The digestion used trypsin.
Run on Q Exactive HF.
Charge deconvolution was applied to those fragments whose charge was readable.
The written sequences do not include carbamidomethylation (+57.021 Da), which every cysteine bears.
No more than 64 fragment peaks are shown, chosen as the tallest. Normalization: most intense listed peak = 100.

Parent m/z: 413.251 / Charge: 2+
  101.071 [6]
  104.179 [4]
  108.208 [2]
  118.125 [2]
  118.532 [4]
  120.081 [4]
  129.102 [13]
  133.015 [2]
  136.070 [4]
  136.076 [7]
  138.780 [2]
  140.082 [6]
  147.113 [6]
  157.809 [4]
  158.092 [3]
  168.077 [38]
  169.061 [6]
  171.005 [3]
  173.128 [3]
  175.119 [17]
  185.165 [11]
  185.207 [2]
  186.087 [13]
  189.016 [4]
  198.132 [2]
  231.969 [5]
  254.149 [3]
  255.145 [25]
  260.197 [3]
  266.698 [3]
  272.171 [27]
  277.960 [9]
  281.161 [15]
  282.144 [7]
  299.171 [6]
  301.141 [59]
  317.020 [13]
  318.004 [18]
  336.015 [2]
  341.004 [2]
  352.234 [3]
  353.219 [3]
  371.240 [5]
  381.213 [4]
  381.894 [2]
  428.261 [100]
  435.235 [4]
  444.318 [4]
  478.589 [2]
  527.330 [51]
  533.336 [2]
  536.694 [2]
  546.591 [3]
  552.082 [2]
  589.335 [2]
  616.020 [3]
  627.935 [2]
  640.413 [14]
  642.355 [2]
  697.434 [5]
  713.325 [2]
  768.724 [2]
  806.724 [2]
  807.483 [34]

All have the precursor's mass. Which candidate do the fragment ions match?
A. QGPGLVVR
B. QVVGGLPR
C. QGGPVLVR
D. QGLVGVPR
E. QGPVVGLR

It's D: QGLVGVPR.

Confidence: near certain
Annotation: 175.119 y1 +R; 272.171 y2 +P; 371.240 y3 +V; 428.261 y4 +G; 527.330 y5 +V; 640.413 y6 +L; 697.434 y7 +G; 186.087 b2 +QG; 299.171 b3 +L; 255.145 y2-17; 168.077 b2-18; 169.061 b2-17; 281.161 b3-18; 282.144 b3-17; 381.213 b4-17; 101.071 a1; 158.092 a2; 254.149 internal GVP; 353.219 internal VGVP